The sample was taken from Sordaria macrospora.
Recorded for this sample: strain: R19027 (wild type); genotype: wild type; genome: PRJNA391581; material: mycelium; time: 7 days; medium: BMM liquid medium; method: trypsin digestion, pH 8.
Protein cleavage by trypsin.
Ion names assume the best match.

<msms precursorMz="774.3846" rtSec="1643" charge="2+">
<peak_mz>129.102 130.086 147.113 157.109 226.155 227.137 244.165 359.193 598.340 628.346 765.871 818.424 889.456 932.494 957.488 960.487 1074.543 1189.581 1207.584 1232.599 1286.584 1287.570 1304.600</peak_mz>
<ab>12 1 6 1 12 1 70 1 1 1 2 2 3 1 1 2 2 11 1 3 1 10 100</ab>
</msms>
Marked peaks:
* 129.102 = y1-H2O
* 130.086 = y1-NH3
* 147.113 = y1
* 226.155 = y2-H2O
* 227.137 = y2-NH3
* 244.165 = y2
* 359.193 = y3
* 598.340 = b5
* 765.871 = parent-NH3++
* 818.424 = b7
* 889.456 = b8
* 960.487 = b9
* 1074.543 = b10
* 1189.581 = b11
* 1286.584 = b12-H2O
* 1287.570 = b12-NH3
* 1304.600 = b12
Sequence: RWVGVGYAANDDPK - confident
Theoretical neutral mass: 1546.7528 Da; Precursor mass error: +1.2 ppm; Explained intensity: 96%; Bonds covered: 8 of 13; Observed mass: 1546.755 Da